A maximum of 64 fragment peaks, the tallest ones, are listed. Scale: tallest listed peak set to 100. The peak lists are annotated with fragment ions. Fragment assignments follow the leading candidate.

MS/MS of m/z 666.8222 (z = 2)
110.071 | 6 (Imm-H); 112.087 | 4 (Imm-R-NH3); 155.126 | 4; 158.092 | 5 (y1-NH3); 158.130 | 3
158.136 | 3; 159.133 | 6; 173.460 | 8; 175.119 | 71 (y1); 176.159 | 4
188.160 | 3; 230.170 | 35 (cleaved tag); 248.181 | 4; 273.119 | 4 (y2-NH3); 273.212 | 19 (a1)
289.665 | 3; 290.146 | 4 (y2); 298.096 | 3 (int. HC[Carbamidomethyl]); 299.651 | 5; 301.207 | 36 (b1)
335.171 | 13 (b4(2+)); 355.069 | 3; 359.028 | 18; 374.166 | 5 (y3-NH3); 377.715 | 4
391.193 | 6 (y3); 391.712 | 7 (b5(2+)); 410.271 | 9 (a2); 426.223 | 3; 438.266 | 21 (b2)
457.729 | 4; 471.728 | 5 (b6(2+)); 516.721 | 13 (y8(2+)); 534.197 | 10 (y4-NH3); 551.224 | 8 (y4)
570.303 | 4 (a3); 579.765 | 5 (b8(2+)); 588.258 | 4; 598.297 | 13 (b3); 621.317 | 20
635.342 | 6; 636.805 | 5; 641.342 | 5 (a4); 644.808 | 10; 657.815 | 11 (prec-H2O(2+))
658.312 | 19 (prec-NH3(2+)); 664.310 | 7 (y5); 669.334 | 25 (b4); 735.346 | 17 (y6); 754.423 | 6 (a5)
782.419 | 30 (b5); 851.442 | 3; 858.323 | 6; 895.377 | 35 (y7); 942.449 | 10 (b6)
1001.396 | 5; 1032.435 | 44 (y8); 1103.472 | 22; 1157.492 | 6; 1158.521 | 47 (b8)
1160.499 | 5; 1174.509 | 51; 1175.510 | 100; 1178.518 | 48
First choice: [TMT6plex]-AHC[Carbamidomethyl]AIC[Carbamidomethyl]TDR
Est. probability: 99%
Modified residues: a TMT 6/10/11-plex tag on the N-terminus, carbamidomethylation on C3 and carbamidomethylation on C6
Matched intensity: 60%
Bond coverage: 8 of 8
From protein: Protein kinase C iota type (PRKCI, P41743)
Stretches of unproven order: none

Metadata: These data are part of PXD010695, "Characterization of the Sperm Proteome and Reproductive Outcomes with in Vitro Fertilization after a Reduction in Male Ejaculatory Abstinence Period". The sample was taken from Homo sapiens. Sample conditions: material: sperm from semen; clinical group: normal. Proteolytic enzyme: trypsin. The fragmentation method was HCD, and the measurements were made on Orbitrap Fusion.